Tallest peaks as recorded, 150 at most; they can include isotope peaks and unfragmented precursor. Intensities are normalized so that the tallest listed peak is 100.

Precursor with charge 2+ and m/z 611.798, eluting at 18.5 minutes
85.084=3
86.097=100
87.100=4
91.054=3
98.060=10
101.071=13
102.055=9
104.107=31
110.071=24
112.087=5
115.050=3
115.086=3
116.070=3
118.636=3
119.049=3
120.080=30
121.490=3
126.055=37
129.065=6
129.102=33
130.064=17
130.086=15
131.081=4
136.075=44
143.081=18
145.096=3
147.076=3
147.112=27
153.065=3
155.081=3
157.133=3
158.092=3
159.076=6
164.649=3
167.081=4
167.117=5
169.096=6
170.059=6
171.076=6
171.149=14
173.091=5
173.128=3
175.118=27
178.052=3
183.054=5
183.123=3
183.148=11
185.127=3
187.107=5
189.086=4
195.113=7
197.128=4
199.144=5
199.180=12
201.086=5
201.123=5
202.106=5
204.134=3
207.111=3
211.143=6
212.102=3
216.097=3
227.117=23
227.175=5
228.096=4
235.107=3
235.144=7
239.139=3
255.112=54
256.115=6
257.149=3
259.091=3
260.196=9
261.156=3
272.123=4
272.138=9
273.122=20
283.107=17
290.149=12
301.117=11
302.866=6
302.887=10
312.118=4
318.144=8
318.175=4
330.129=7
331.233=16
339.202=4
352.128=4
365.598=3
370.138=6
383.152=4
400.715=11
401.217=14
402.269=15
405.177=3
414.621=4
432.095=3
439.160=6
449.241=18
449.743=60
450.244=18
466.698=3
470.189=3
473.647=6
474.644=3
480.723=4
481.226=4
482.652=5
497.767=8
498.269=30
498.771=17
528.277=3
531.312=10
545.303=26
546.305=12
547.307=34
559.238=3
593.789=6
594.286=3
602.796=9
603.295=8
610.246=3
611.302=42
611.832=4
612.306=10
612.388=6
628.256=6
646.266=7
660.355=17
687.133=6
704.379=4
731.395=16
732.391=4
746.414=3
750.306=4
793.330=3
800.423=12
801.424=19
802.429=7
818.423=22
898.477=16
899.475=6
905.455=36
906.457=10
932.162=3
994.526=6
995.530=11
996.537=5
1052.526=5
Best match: (+42.01)-QFSSAEEAALK
Probability correct: 85%
Runners-up: other (15%)
Elemental formula: C53H83N13O20 | Theoretical neutral mass: 1221.5877 Da | Matched intensity: 31% | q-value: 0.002 | Protein: Methylcrotonoyl-CoA carboxylase beta chain, mitochondrial (Mccc2, Q3ULD5) | Location: 496-506 | Observed mass: 1221.581 Da
Assignments: [(86.10, "L/I immonium"), (905.46, "y9"), (129.10, "y1-18"), (120.08, "F immonium"), (147.11, "y1"), (818.42, "y8"), (143.08, "a1"), (660.36, "y6"), (331.23, "y3"), (731.40, "y7"), (130.09, "y1-17"), (402.27, "y4"), (101.07, "Q immonium"), (290.15, "a2"), (301.12, "b2-17"), (531.31, "y5"), (906.46, "y9 isotope"), (102.06, "E immonium"), (260.20, "y2"), (602.80, "prec-18^2+"), (318.14, "b2"), (603.30, "prec-18^2+ isotope"), (330.13, "internal-AEE"), (171.08, "b1"), (1052.53, "y10"), (312.12, "internal-AEE-18"), (272.12, "internal-EAA"), (87.10, "L/I immonium isotope"), (405.18, "b3")]

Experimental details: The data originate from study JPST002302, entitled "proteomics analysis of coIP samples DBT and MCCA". Sample origin: Mus musculus. Experimental condition: genotype: wild type; treatment: anti-MCCA antibody pull-down. Digestion: trypsin. Fragmentation by HCD; spectra measured on Q Exactive.